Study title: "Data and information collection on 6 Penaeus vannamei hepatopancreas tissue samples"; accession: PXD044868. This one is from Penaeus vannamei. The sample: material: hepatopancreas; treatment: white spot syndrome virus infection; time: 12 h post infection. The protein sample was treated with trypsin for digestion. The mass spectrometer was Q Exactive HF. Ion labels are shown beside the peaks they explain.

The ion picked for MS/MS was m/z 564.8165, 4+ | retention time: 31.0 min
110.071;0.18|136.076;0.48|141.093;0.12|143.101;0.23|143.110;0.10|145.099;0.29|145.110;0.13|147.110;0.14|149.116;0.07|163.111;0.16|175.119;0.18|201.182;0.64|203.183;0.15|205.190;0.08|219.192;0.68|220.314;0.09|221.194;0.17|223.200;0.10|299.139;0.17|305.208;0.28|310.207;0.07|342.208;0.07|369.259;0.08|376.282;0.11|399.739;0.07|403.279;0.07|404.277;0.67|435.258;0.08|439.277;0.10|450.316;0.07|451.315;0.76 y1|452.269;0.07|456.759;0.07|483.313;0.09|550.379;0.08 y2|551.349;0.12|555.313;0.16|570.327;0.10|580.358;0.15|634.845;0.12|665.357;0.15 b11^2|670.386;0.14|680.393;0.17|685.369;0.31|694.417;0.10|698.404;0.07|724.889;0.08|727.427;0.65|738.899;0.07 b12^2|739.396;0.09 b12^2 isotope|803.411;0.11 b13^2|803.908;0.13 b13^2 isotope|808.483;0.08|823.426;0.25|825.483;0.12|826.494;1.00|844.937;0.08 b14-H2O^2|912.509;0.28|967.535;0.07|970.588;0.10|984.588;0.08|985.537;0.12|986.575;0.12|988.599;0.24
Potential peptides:
* (itraq8)-GSASPVDRPSAFETVK(itraq8) (0.90)
Modified residues: an iTRAQ 8-plex tag on the N-terminus and an iTRAQ 8-plex tag on K16
Elemental formula: C85[13C]14H162N26[15N]2O31
Bond coverage: 5 of 15